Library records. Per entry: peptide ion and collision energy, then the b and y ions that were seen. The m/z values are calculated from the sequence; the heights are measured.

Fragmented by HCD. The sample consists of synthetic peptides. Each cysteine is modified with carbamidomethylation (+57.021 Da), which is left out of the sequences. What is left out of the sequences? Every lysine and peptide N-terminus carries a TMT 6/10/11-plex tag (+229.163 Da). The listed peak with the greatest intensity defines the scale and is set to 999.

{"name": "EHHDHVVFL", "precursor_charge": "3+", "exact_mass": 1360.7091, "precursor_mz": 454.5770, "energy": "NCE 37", "mz_array": [132.102, 279.170, 317.169, 359.213, 374.682, 443.212, 492.746, 496.272, 542.280, 633.331, 748.358, 885.417], "intensity_array": [100, 140, 20, 70, 220, 999, 180, 160, 30, 100, 380, 20], "assignment": ["y(1)", "y(2)", "b(3)(2+)", "b(1)", "b(4)(2+)", "b(5)(2+)", "b(6)(2+)", "b(2)", "b(7)(2+)", "b(3)", "b(4)", "b(5)"]}

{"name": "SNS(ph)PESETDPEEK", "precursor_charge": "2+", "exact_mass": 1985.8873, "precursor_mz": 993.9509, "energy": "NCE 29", "mz_array": [317.202, 376.276, 431.245, 505.318, 598.244, 731.414, 824.339, 846.441, 947.488, 1040.413, 1076.531, 1163.563, 1256.488, 1389.658], "intensity_array": [50, 130, 80, 100, 40, 999, 60, 40, 50, 20, 30, 70, 250, 280], "assignment": ["b(1)", "y(1)", "b(2)", "y(2)", "b(3)", "y(4)", "b(5)", "y(5)", "y(6)", "b(7)", "y(7)", "y(8)", "b(9)", "y(10)"]}

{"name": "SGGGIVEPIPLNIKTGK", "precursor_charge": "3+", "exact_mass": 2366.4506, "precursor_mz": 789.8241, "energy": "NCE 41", "mz_array": [317.202, 374.224, 376.276, 431.245, 433.297, 446.305, 488.267, 502.847, 534.345, 559.869, 601.351, 664.937, 700.419, 829.462, 891.603, 926.514, 1004.687, 1039.599, 1118.730, 1231.814, 1328.867], "intensity_array": [120, 60, 100, 120, 120, 10, 729, 20, 190, 30, 999, 60, 480, 549, 80, 100, 30, 60, 20, 10, 70], "assignment": ["b(1)", "b(2)", "y(1)", "b(3)", "y(2)", "y(4)(2+)", "b(4)", "y(5)(2+)", "y(3)", "y(6)(2+)", "b(5)", "y(8)(2+)", "b(6)", "b(7)", "y(4)", "b(8)", "y(5)", "b(9)", "y(6)", "y(7)", "y(8)"]}

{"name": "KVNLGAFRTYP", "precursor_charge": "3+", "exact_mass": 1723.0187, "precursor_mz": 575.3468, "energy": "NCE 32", "mz_array": [116.071, 279.134, 294.218, 343.752, 400.773, 457.315, 485.826, 521.345, 587.428, 594.879, 672.929, 683.351, 754.388, 804.985, 811.410, 924.494, 1038.537, 1137.605], "intensity_array": [690, 119, 404, 523, 999, 523, 262, 500, 119, 309, 71, 95, 71, 166, 595, 214, 262, 166], "assignment": ["y(1)", "y(2)", "b(1)(2+)", "b(2)(2+)", "b(3)(2+)", "b(4)(2+)", "b(5)(2+)", "b(6)(2+)", "b(1)", "b(7)(2+)", "b(8)(2+)", "y(5)", "y(6)", "b(10)(2+)", "y(7)", "y(8)", "y(9)", "y(10)"]}

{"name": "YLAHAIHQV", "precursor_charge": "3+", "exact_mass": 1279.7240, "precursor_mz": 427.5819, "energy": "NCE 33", "mz_array": [118.086, 246.145, 352.696, 357.710, 383.204, 393.234, 449.771, 496.288, 506.318, 518.300, 567.325, 577.355, 704.384, 714.414, 785.451, 898.535], "intensity_array": [50, 60, 50, 769, 120, 999, 180, 40, 569, 200, 80, 999, 20, 140, 330, 330], "assignment": ["y(1)", "y(2)", "y(6)(2+)", "b(4)(2+)", "y(3)", "b(1)", "b(6)(2+)", "y(4)", "b(2)", "b(7)(2+)", "y(5)", "b(3)", "y(6)", "b(4)", "b(5)", "b(6)"]}

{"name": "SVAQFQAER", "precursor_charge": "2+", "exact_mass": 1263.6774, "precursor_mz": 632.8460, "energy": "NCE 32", "mz_array": [175.119, 304.162, 317.202, 375.199, 416.271, 425.214, 487.308, 503.257, 615.366, 650.326, 762.435, 778.384, 849.421, 890.493, 948.490, 961.530, 1090.573], "intensity_array": [999, 50, 370, 80, 310, 10, 300, 70, 799, 130, 340, 120, 340, 320, 250, 210, 370], "assignment": ["y(1)", "y(2)", "b(1)", "y(3)", "b(2)", "y(7)(2+)", "b(3)", "y(4)", "b(4)", "y(5)", "b(5)", "y(6)", "y(7)", "b(6)", "y(8)", "b(7)", "b(8)"]}

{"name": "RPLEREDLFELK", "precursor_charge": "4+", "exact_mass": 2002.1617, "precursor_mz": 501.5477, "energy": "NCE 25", "mz_array": [375.879, 376.276, 489.360, 505.610, 878.555], "intensity_array": [999, 200, 200, 400, 200], "assignment": ["b(7)(3+)", "y(1)", "y(2)", "b(10)(3+)", "y(5)"]}

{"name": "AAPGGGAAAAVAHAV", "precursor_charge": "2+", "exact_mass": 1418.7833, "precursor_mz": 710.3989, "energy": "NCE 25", "mz_array": [301.207, 326.182, 372.244, 397.219, 496.288, 567.325, 616.341, 638.362, 651.859, 711.399, 782.436, 853.473, 924.510, 1023.578, 1048.553, 1094.616], "intensity_array": [30, 270, 110, 150, 20, 20, 709, 30, 999, 190, 20, 30, 70, 150, 60, 270], "assignment": ["b(1)", "y(3)", "b(2)", "y(4)", "y(5)", "y(6)", "b(13)(2+)", "y(7)", "b(14)(2+)", "b(7)", "b(8)", "b(9)", "b(10)", "b(11)", "y(13)", "b(12)"]}

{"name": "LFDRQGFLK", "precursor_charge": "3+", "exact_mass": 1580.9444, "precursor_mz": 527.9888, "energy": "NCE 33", "mz_array": [245.184, 343.254, 376.276, 381.229, 445.258, 473.769, 489.360, 490.323, 546.822, 547.303, 603.845, 605.350, 620.356, 636.428, 693.450, 821.508], "intensity_array": [40, 280, 999, 709, 90, 60, 490, 180, 90, 120, 150, 869, 450, 250, 529, 340], "assignment": ["y(2)(2+)", "b(1)", "y(1)", "b(4)(2+)", "b(5)(2+)", "b(6)(2+)", "y(2)", "b(2)", "y(7)(2+)", "b(7)(2+)", "b(8)(2+)", "b(3)", "y(8)(2+)", "y(3)", "y(4)", "y(5)"]}

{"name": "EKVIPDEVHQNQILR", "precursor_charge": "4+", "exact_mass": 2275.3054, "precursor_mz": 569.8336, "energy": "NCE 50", "mz_array": [175.119, 288.203, 358.739, 359.213, 401.287, 408.273, 464.815, 513.342, 529.346, 570.855, 635.376, 643.389, 684.911, 716.471, 753.440, 771.447, 815.539, 908.506, 928.623, 1140.703], "intensity_array": [874, 187, 562, 156, 94, 999, 780, 31, 125, 874, 219, 281, 31, 250, 62, 375, 219, 94, 125, 62], "assignment": ["y(1)", "y(2)", "b(2)(2+)", "b(1)", "y(3)", "b(3)(2+)", "b(4)(2+)", "b(5)(2+)", "y(4)", "b(6)(2+)", "b(7)(2+)", "y(5)", "b(8)(2+)", "b(2)", "b(9)(2+)", "y(6)", "b(3)", "y(7)", "b(4)", "b(6)"]}

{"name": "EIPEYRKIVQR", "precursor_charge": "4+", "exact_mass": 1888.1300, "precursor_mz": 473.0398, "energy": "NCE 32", "mz_array": [175.119, 359.213, 397.922, 436.798, 472.297, 473.287, 510.982, 529.661, 572.347, 698.392, 709.427], "intensity_array": [20, 30, 200, 20, 60, 999, 10, 10, 30, 90, 20], "assignment": ["y(1)", "b(1)", "y(7)(3+)", "y(5)(2+)", "b(2)", "y(9)(3+)", "y(10)(3+)", "b(9)(3+)", "b(10)(3+)", "b(4)", "y(9)(2+)"]}

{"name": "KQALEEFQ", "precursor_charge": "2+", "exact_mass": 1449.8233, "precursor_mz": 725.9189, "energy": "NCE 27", "mz_array": [147.076, 294.145, 423.187, 450.308, 514.829, 552.230, 579.350, 587.428, 652.884, 665.314, 715.487, 786.524, 899.608, 1028.651, 1157.693, 1304.761], "intensity_array": [160, 160, 10, 120, 310, 10, 869, 50, 999, 10, 30, 30, 50, 60, 90, 40], "assignment": ["y(1)", "y(2)", "y(3)", "b(4)(2+)", "b(5)(2+)", "y(4)", "b(6)(2+)", "b(1)", "b(7)(2+)", "y(5)", "b(2)", "b(3)", "b(4)", "b(5)", "b(6)", "b(7)"]}

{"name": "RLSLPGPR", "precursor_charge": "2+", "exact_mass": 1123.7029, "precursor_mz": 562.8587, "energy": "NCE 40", "mz_array": [175.119, 272.172, 329.193, 350.239, 386.271, 398.766, 426.246, 499.355, 539.330], "intensity_array": [999, 132, 55, 99, 362, 99, 560, 66, 176], "assignment": ["y(1)", "y(2)", "y(3)", "b(4)(2+)", "b(1)", "b(5)(2+)", "y(4)", "b(2)", "y(5)"]}

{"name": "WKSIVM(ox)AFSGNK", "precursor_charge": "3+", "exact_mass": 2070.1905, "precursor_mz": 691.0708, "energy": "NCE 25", "mz_array": [317.690, 376.276, 387.257, 391.224, 416.250, 430.773, 487.315, 490.319, 500.260, 536.850, 547.340, 549.794, 610.367, 634.372, 645.886, 719.420, 762.936, 781.441, 791.447, 828.481, 848.468, 852.478, 973.624, 999.513, 1072.692, 1098.582], "intensity_array": [60, 190, 80, 50, 50, 70, 519, 150, 50, 579, 559, 40, 639, 879, 649, 999, 559, 460, 130, 140, 160, 350, 80, 200, 70, 150], "assignment": ["y(4)(2+)", "y(1)", "b(2)(2+)", "y(5)(2+)", "b(1)", "b(3)(2+)", "b(4)(2+)", "y(2)", "y(7)(2+)", "b(5)(2+)", "y(3)", "y(8)(2+)", "b(6)(2+)", "y(4)", "b(7)(2+)", "b(8)(2+)", "b(9)(2+)", "y(5)", "b(10)(2+)", "y(11)(2+)", "b(11)(2+)", "y(6)", "b(4)", "y(7)", "b(5)", "y(8)"]}